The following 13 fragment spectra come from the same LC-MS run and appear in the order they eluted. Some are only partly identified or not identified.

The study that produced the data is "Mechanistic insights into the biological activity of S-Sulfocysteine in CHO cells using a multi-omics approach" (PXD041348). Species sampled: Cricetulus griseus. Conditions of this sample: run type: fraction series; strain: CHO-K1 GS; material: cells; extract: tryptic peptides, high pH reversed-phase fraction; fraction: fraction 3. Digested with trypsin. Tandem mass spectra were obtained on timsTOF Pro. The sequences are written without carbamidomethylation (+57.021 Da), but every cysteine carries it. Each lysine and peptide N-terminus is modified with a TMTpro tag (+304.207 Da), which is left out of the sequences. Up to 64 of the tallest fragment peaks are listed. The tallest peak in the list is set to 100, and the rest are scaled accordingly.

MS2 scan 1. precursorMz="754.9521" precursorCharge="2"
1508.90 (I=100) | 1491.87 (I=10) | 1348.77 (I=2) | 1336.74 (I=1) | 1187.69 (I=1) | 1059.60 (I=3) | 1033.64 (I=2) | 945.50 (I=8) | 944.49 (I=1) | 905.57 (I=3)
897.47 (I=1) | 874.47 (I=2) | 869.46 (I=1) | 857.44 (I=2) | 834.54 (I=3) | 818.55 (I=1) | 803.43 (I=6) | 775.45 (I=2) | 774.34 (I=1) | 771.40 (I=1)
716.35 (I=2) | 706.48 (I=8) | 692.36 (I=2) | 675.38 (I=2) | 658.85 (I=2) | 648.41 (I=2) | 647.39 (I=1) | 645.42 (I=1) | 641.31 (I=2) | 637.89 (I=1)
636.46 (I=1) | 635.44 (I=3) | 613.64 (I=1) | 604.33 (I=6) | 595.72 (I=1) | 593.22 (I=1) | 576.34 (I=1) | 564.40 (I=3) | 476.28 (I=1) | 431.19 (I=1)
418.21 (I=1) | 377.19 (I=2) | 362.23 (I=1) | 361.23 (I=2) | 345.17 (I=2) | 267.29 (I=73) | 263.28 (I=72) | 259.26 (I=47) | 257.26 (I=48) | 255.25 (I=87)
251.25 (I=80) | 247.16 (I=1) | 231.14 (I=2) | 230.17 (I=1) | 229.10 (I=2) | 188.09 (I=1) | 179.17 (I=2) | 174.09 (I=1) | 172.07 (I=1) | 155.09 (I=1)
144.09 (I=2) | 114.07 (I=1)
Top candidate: GNQAQAALK 90%
Modified residues: only the fixed ones | Error: -4.7 ppm | Intensity explained: 24% | Neutral mass: 1507.890 Da
Fragment ions: 362.23: b1 | 476.28: b2 | 564.40: y2 | 576.34: a3 | 604.33: b3 | 635.44: y3 | 675.38: b4 | 706.48: y4 | 803.43: b5 | 834.54: y5 | 857.44: b6-NH3 | 874.47: b6 | 905.57: y6 | 945.50: b7 | 1033.64: y7 | 1508.90: p

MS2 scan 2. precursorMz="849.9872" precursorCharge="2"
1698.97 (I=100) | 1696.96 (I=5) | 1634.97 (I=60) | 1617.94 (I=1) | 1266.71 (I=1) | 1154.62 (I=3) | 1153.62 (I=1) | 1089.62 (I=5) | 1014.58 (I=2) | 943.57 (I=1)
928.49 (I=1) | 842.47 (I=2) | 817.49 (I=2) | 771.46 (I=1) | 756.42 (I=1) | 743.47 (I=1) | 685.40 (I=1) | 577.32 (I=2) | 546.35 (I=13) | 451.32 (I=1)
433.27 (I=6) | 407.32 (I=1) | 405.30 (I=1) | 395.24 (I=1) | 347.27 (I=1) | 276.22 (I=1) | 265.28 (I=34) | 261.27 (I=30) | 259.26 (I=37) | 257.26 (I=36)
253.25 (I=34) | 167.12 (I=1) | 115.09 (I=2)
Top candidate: QIPQATASM[Oxidation]K 90%
Modified residues: oxidation on M9 | Error: -1.9 ppm | Intensity explained: 35% | Neutral mass: 1697.960 Da
Fragment ions: 433.27: b1 | 451.32: y1 | 546.35: b2 | 577.32: y8++ | 685.40: y3 | 756.42: y4 | 771.46: b4 | 928.49: y6 | 943.57: b6 | 1014.58: b7 | 1089.62: y8-CH4SO | 1153.62: y8 | 1266.71: y9 | 1698.97: p

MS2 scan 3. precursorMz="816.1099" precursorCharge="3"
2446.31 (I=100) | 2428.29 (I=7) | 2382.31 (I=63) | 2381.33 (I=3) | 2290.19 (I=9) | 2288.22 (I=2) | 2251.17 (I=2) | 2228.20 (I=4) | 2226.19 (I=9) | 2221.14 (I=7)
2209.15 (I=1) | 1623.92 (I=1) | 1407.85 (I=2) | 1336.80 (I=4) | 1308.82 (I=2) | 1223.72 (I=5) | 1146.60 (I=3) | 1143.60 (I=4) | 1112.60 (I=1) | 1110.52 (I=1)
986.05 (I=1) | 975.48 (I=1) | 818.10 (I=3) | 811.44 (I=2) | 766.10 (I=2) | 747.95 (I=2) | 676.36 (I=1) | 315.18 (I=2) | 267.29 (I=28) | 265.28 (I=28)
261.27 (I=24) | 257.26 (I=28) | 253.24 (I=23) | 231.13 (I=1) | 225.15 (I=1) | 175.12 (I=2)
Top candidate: KTQEQLASEM[Oxidation]AELTSR 90%
Modified residues: oxidation on M10 | Error: +2.0 ppm | Intensity explained: 32% | Neutral mass: 2445.308 Da
Fragment ions: 676.36: y6 | 747.95: b8++ | 975.48: y9-CH4SO | 1110.52: y10 | 1223.72: b5 | 1308.82: a6 | 1336.80: b6 | 1407.85: b7 | 1623.92: b9 | 2446.31: p

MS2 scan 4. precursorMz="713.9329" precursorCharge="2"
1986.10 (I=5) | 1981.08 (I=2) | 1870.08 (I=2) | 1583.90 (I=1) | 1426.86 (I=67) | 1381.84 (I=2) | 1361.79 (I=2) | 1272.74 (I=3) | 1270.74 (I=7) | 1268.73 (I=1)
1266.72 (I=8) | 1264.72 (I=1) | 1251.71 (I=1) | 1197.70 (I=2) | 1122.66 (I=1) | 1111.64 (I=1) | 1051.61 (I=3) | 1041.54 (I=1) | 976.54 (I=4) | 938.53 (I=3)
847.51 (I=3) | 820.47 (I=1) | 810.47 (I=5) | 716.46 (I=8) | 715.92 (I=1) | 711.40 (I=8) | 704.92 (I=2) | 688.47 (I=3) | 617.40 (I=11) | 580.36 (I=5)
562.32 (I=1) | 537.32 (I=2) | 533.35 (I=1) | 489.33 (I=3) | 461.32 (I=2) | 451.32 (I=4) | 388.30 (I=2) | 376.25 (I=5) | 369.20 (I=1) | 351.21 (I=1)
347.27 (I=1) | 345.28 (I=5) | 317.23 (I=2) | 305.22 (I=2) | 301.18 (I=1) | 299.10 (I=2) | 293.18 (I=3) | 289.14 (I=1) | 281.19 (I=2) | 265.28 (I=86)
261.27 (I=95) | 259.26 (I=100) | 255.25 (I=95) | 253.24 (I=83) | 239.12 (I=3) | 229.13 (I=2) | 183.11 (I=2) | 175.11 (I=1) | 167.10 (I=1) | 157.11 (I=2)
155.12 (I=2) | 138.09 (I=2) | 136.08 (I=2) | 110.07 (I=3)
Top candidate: ALQVMEK 90%
Modified residues: only the fixed ones | Error: +0.1 ppm | Intensity explained: 19% | Protein's organism: Cricetulus griseus | Neutral mass: 1425.851 Da
Fragment ions: 376.25: b1 | 451.32: y1 | 489.33: b2 | 580.36: y2 | 617.40: b3 | 688.47: a4 | 704.92: p-H2O++ | 711.40: y3 | 716.46: b4 | 810.47: y4 | 847.51: b5 | 938.53: y5 | 976.54: b6 | 1051.61: y6 | 1426.86: p

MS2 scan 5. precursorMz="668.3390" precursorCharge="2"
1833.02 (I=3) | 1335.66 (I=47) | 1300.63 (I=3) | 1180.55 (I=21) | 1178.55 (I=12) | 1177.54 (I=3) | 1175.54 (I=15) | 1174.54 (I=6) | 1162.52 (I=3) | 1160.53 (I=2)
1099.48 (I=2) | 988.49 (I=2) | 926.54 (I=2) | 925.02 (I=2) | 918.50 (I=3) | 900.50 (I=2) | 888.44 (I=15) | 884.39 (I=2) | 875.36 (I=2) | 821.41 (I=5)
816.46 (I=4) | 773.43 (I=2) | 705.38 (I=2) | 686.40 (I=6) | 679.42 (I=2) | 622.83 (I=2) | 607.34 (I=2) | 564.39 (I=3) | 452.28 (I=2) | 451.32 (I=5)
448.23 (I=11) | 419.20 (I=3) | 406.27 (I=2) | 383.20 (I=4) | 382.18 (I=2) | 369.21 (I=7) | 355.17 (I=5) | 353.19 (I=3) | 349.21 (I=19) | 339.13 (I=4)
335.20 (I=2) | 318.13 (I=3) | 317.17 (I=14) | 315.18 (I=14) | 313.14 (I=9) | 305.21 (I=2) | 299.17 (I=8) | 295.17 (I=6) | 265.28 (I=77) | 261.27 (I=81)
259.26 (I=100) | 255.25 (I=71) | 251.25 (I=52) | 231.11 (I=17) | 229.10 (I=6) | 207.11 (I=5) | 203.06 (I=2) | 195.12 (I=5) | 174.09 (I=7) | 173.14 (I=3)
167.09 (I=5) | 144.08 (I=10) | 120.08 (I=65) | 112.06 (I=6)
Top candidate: FFSSDICR 90%
Modified residues: only the fixed ones | Error: +1.6 ppm | Intensity explained: 19% | Neutral mass: 1334.663 Da
Fragment ions: 120.08: Imm-F | 318.13: y2-NH3 | 448.23: y3 | 452.28: b1 | 686.40: b3 | 773.43: b4 | 884.39: y7 | 888.44: b5 | 1335.66: p

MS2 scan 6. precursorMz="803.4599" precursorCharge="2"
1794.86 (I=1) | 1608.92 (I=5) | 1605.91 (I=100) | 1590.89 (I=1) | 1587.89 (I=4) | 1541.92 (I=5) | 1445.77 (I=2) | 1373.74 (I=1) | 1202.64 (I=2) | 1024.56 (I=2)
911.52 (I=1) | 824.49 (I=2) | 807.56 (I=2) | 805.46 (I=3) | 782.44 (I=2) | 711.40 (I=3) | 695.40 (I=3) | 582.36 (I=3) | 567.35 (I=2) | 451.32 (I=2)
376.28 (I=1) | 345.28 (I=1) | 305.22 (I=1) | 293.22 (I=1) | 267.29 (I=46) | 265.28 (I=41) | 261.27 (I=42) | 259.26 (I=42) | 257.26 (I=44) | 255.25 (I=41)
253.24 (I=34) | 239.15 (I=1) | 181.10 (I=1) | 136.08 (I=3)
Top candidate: VYQSLEMK 90%
Modified residues: only the fixed ones | Error: -2.5 ppm | Intensity explained: 28% | Neutral mass: 1604.905 Da
Fragment ions: 136.08: Imm-Y | 305.22: whole tag | 376.28: a1 | 451.32: y1 | 567.35: b2 | 582.36: y2 | 695.40: b3 | 711.40: y3 | 782.44: b4 | 824.49: y4 | 911.52: y5 | 1024.56: b6 | 1202.64: y7 | 1605.91: p

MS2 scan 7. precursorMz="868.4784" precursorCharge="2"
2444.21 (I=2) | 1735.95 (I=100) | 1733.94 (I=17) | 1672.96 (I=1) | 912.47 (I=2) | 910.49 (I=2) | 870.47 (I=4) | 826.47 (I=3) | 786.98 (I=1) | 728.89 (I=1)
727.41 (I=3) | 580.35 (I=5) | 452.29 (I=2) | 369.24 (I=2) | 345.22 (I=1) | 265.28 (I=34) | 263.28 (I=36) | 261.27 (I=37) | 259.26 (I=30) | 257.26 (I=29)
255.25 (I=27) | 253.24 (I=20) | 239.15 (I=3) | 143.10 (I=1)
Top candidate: FQFVSGADEK 90%
Modified residues: only the fixed ones | Error: -0.9 ppm | Intensity explained: 4% | Neutral mass: 1734.942 Da
Fragment ions: 452.29: b1 | 580.35: b2 | 727.41: b3 | 826.47: b4 | 910.49: y6

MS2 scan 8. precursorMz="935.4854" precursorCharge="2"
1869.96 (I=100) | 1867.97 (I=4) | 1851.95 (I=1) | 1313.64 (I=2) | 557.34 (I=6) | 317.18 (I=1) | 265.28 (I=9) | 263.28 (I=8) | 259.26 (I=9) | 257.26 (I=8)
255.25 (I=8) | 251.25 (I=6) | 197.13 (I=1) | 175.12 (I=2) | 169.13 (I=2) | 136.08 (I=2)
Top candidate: SAWLSGYEDPVVSR 60%
Neutral mass: 1868.956 Da
Fragment ions: 136.08: Imm-Y | 175.12: y1 | 557.34: y5 | 1313.64: b9 | 1869.96: p

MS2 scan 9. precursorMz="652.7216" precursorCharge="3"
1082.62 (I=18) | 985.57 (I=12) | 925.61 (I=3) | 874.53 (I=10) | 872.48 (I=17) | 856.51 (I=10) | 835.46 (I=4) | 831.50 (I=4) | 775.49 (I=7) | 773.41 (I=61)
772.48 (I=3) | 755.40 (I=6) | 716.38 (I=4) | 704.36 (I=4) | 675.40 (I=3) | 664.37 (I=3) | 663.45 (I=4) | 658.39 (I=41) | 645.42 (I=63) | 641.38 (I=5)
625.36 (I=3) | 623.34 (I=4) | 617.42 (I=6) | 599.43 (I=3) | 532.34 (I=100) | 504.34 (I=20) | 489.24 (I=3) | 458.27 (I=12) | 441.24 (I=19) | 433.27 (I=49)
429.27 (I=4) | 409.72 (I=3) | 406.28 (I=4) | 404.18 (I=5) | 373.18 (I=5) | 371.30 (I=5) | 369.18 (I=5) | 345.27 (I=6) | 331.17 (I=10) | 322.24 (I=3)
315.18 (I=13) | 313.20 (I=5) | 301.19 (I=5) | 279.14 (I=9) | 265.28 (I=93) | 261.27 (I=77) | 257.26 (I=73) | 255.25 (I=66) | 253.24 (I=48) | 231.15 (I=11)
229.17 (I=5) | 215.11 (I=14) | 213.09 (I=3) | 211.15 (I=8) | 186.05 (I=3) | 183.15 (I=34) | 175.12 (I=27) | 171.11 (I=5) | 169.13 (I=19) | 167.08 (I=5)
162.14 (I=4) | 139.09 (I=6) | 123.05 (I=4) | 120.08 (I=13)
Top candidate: QVIQTPLVDSLPVSR 99%
Modified residues: only the fixed ones | Error: +2.7 ppm | Intensity explained: 40% | Neutral mass: 1955.143 Da
Fragment ions: 433.27: b1 | 441.24: y4-NH3 | 458.27: y4 | 504.34: a2 | 532.34: b2 | 617.42: a3 | 625.36: int(PLVDSL) | 645.42: b3 | 658.39: y6 | 755.40: y7-H2O | 773.41: y7 | 856.51: b5-H2O | 872.48: y8 | 874.53: b5 | 985.57: y9 | 1082.62: y10

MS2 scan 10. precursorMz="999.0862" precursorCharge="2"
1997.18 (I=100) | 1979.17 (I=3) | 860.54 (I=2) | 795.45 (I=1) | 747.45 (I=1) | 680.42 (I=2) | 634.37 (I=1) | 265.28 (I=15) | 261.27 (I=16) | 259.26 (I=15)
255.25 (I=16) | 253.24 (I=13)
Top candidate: TVELLSGVVDQTK 90%
Modified residues: only the fixed ones | Error: -6.2 ppm | Intensity explained: 58% | Protein's organism: Cricetulus griseus | Neutral mass: 1996.158 Da
Fragment ions: 634.37: b3 | 680.42: y3 | 747.45: b4 | 795.45: y4 | 860.54: b5 | 1997.18: p

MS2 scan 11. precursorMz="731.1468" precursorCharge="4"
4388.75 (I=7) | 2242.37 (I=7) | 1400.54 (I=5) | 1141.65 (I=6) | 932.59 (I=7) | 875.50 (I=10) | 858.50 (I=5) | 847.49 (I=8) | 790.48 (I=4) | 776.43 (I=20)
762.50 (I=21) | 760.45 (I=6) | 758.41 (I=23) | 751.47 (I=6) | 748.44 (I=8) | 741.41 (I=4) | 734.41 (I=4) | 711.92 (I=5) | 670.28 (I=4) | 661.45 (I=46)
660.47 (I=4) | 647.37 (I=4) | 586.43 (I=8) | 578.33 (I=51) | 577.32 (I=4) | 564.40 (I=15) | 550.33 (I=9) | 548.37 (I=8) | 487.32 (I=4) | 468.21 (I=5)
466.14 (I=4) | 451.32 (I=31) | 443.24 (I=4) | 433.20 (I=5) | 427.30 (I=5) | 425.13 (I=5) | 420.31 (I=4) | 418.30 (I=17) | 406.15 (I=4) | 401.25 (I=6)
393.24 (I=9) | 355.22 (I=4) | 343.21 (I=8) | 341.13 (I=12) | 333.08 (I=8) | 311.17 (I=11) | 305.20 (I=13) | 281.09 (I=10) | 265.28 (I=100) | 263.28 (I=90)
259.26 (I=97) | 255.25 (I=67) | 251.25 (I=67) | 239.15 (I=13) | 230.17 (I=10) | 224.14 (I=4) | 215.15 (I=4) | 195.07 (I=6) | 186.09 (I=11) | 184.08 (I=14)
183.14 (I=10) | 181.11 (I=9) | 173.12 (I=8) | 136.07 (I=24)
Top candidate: LCPTVQLEDICNNQGLTPLK 90%
Modified residues: only the fixed ones | Error: -2.3 ppm | Intensity explained: 24% | Neutral mass: 2920.558 Da
Fragment ions: 418.30: b1 | 451.32: y1 | 564.40: y2 | 578.33: b2 | 661.45: y3 | 748.44: a4 | 758.41: b4-H2O | 762.50: y4 | 776.43: b4 | 875.50: b5

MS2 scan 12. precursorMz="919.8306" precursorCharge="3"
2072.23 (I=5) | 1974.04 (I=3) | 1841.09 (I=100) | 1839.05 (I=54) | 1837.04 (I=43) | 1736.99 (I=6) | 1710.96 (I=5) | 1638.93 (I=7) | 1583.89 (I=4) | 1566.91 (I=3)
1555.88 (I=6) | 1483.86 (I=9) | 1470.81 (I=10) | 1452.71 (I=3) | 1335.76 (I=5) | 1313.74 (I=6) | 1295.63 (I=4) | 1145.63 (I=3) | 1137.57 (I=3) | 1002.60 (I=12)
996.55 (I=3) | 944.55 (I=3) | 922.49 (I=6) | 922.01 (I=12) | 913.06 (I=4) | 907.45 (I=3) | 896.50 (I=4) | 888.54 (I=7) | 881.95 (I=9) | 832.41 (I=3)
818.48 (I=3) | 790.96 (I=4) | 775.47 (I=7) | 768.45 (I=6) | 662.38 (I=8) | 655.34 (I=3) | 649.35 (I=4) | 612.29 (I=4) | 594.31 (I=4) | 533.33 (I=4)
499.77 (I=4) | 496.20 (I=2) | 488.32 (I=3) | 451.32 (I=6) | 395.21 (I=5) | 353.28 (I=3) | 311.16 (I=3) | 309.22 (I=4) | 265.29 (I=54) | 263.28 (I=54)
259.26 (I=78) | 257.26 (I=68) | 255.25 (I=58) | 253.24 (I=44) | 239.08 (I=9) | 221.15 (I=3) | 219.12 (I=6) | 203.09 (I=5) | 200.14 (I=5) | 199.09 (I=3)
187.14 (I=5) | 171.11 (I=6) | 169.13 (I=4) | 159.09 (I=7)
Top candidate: TQQLLNPVDWNFTQSETK 90%
Modified residues: only the fixed ones | Error: +2.5 ppm | Intensity explained: 8% | Protein's organism: Cricetulus griseus | Neutral mass: 2756.470 Da
Fragment ions: 159.09: Imm-W | 451.32: y1 | 662.38: b3 | 768.45: y4 | 775.47: b4 | 888.54: b5 | 896.50: y5 | 1002.60: b6 | 1313.74: b9

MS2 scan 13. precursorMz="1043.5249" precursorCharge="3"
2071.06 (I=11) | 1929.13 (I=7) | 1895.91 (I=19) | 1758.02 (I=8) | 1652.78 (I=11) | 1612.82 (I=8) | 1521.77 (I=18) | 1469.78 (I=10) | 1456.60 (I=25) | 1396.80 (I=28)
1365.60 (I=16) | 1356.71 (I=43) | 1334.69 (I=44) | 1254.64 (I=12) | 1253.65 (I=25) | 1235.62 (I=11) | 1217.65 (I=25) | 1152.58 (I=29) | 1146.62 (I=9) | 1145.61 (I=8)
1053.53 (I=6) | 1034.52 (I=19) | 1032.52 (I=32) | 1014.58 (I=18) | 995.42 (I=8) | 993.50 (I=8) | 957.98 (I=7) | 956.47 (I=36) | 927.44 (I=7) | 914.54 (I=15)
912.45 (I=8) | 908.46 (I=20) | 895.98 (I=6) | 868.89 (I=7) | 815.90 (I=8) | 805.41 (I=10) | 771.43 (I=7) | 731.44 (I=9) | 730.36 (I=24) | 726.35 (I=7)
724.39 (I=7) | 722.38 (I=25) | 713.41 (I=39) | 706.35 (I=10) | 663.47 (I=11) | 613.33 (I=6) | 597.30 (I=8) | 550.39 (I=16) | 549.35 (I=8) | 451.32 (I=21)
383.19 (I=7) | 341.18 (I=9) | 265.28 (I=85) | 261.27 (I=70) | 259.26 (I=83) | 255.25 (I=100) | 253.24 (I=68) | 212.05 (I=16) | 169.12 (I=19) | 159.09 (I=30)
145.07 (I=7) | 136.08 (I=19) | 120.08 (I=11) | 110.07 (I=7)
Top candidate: CSAVWSEDGCIYPATITSIDFK 90%
Modified residues: only the fixed ones | Error: +1.2 ppm | Intensity explained: 18% | Neutral mass: 3127.553 Da
Fragment ions: 120.08: Imm-F | 136.08: Imm-Y | 159.09: Imm-W | 451.32: y1 | 713.41: y3 | 722.38: b4 | 771.43: y11-H2O++ | 908.46: b5 | 1014.58: y6 | 1396.80: y10 | 1456.60: b10